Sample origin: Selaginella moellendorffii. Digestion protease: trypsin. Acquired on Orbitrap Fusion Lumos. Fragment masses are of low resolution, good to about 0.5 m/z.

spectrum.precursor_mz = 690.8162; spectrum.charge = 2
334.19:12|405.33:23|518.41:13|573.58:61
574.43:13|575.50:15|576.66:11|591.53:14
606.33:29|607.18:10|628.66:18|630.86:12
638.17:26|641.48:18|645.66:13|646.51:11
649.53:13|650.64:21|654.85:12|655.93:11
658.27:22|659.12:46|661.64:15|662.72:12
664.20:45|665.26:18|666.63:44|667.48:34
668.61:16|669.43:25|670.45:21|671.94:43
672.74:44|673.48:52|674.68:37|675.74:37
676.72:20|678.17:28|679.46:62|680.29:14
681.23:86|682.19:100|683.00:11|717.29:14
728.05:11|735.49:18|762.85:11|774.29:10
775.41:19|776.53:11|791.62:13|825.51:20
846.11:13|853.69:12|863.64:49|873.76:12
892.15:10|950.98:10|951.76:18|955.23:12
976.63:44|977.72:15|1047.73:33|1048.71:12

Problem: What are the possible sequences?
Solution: M(ox)WALQESESQR
Estimated confidence: very likely, 95%
Alternative assignments: none

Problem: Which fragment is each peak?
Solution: 682.19 (p-18^2) | 863.64 (y7) | 976.63 (y8) | 1047.73 (y9) | 606.33 (y5) | 405.33 (b3) | 775.41 (b6) | 735.49 (y6) | 977.72 (y8+i) | 518.41 (b4) | 334.19 (b2) | 1048.71 (y9+i) | 776.53 (b6+i) | 607.18 (y5+i)

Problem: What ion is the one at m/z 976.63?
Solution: m/z 976.63 is due to y8, that is, the last 8 residues (LQESESQR), charge 1+.

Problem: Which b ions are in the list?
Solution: b2, b3, b4 and b6.

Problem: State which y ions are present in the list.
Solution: y5, y6, y7, y8 and y9.